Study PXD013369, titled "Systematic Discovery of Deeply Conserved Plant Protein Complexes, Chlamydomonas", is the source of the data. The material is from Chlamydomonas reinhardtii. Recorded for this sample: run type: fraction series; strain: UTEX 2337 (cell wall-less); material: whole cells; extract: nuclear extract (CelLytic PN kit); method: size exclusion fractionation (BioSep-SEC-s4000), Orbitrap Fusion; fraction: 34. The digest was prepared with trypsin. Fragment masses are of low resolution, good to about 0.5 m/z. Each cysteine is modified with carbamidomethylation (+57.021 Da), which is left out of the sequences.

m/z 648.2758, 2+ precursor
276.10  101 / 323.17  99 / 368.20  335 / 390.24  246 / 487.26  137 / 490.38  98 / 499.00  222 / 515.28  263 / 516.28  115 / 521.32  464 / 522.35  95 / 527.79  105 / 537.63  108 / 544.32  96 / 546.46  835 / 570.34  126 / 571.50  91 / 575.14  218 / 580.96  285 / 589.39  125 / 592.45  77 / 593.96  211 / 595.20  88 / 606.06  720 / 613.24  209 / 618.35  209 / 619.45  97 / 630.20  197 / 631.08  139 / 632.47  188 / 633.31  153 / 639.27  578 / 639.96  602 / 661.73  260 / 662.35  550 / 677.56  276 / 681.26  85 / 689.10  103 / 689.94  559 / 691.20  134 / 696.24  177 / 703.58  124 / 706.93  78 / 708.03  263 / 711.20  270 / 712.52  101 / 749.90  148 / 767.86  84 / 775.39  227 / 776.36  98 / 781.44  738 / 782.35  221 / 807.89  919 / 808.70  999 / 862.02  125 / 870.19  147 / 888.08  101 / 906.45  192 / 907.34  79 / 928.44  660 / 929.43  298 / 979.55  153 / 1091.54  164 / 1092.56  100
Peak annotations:
m/z 276.10: y2
m/z 390.24: y3
m/z 521.32: y4
m/z 781.44: y6
m/z 928.44: y7
m/z 1091.54: y8
m/z 546.46: y8^2+
m/z 368.20: b3
m/z 515.28: b4
m/z 775.39: b6
m/z 906.45: b7
m/z 487.26: a4
m/z 618.35: a5
m/z 639.27: prec-H2O^2+
m/z 516.28: b4 iso1
m/z 522.35: y4 iso1
m/z 776.36: b6 iso1
m/z 782.35: y6 iso1
m/z 907.34: b7 iso1
m/z 929.43: y7 iso1
m/z 1092.56: y8 iso1
Call: GFYFMEMNTR
Confidence: firm
Modified residues: none
Elemental formula: C58H82N14O16S2
Theoretical neutral mass: 1294.5475 Da
Intensity explained: 38%
Bond coverage: 6 of 9
Protein match: Biotin carboxylase (CHLRE_08g359350v5, A0A2K3DGE7)
Protein positions: 324-333
Order taken from the database: G1-F2, M5-E6, T9-R10